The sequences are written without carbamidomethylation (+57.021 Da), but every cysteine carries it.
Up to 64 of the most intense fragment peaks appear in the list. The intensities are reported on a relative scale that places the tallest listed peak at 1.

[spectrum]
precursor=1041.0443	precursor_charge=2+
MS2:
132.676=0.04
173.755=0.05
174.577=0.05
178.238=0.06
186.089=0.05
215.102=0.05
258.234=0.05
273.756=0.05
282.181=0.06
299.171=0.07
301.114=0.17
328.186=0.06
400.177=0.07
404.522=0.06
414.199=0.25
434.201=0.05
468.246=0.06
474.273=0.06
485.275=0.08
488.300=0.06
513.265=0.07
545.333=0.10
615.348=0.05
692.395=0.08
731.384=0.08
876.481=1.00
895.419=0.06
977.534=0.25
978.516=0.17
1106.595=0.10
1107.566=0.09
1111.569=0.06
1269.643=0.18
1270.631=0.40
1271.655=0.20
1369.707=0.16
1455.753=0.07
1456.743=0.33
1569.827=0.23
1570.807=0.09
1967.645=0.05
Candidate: LGQDVLSVYETPSFGLLDK
Posterior probability: 99%
Lower-ranked matches: none
Elemental formula: C95H149N21O31
Precursor mass error: +0.6 ppm
Share of listed intensity explained: 51%
Backbone bonds with an ion: 11 of 18
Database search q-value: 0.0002
Protein match: Eukaryotic translation initiation factor 3 subunit B (LOC113494682, A0A7E5VL21)
Taxon: Trichoplusia ni
Observed mass: 2080.074 Da
Peaks accounted for: internal GQ (186.089) | internal DV (215.102) | b3 (299.171) | internal GQD (301.114) | internal DVL (328.186) | b4 (414.199) | a5 (485.275) | y4 (488.300) | b5 (513.265) | y5 (545.333) | internal PSFGLL (615.348) | y6 (692.395) | y8 (876.481) | y9 (977.534) | y10 (1106.595) | y11 (1269.643) | y13 (1455.753)

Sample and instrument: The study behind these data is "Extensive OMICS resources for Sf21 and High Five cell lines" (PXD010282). Species listed for the study: Spodoptera frugiperda and Trichoplusia ni. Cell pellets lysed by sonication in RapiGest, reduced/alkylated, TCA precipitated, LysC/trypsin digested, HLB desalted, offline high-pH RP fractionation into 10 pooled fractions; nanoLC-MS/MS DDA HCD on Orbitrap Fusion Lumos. Experimental condition: strain: High Five; material: cells; extract: tryptic peptides, high pH reversed-phase prefractionated; method: MaxQuant Andromeda peak list, HCD FTMS. Digestion protease: trypsin. Note that fragments of known charge are reported as if singly charged.